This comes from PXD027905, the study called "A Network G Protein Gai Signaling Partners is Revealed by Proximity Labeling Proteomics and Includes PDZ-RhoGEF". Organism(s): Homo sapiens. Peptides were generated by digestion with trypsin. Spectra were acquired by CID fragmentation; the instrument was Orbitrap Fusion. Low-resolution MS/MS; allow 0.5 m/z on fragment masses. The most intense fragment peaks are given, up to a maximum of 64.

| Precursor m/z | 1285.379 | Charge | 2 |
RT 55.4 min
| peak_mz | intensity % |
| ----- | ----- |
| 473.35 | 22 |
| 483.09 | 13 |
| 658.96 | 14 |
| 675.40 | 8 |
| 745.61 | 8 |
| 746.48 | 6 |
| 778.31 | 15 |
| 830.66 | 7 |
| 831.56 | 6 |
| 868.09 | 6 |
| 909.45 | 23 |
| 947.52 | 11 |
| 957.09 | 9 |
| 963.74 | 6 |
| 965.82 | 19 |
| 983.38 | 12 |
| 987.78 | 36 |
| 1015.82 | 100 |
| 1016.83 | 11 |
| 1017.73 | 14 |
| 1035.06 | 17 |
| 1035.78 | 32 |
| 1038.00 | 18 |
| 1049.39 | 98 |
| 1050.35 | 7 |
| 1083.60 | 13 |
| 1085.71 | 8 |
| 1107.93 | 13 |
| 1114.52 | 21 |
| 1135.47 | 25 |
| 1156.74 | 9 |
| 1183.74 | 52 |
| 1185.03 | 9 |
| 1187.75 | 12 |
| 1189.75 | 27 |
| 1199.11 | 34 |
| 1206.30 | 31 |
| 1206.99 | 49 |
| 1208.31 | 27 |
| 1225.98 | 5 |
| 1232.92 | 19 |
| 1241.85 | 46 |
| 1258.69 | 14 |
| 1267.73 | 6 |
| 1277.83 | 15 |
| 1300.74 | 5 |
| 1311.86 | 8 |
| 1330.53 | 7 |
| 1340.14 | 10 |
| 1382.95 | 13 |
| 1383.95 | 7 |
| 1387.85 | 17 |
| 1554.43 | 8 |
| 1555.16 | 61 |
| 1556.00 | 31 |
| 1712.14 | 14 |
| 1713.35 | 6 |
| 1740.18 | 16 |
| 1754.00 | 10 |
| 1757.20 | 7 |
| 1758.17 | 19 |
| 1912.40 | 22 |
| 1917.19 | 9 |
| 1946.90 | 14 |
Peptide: (+229.16)-AK(+229.16)K(+229.16)PAGAAK(+229.16)K(+229.16)PK(+229.16) (confidence 0.98)
Formula: C102[13C]24H219N23[15N]6O25
Theoretical neutral mass: 2568.7384 Da
Matched intensity: 49%
Bond coverage: 8 of 11
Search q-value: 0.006
From protein: Histone H1.4 (H1-4, P10412)
Precursor neutral mass: 2568.743 Da
Order not fixed by the main ion series: P4-A5, G6-A7, P11-K12
Interpreted peaks: y2 473.35, y9++ 778.31, y3 830.66, y10++ 957.09, a3 987.78, b3 1015.82, b3 isotope 1016.83, b10++ 1049.39, y11++ 1135.47, b5 1183.74, y4 1187.75, y5-NH3 1241.85, y5 1258.69, b7 1311.86, b8 1382.95, b8 isotope 1383.95, y9 1555.16, y9 isotope 1556.00, b9 1740.18, y10 1912.40